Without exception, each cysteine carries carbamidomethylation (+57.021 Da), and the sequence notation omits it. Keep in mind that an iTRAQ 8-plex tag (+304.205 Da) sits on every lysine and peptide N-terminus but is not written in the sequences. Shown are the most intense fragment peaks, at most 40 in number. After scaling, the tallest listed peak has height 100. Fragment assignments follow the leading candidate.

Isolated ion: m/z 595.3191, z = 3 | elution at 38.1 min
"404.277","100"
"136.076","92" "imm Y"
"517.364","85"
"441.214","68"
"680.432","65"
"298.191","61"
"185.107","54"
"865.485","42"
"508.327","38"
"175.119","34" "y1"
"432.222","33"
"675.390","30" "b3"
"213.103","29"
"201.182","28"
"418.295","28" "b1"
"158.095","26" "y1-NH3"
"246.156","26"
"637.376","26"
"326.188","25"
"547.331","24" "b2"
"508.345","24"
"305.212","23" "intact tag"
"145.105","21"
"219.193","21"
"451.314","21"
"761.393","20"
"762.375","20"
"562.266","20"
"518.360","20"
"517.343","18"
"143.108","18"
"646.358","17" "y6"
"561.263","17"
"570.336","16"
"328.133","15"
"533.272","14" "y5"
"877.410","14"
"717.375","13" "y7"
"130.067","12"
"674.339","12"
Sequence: LEQYTQAIETAGR
Match probability: 0.90
Could also be: VLYVQDSLEGEAR via the M+1 peak 0.05
Mods: only the fixed ones | Calculated mass: 1782.9419 Da | Intensity explained: 24% | Backbone bonds with an ion: 7 of 12 | Protein's organism: Felis catus | Residues whose order the peaks leave open: Y4-Q6, E9-G12

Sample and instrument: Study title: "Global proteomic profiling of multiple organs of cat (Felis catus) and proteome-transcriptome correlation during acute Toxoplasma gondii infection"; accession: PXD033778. The origin of the sample is Felis catus. Cats were orally infected with Toxoplasma gondii PRU cysts or given PBS, and six organs were harvested on day 7 post-infection. iTRAQ 8-plex proteomics compared infected and control cats in each organ. Peptides were generated by digestion with trypsin. The mass spectrometer was TripleTOF 5600.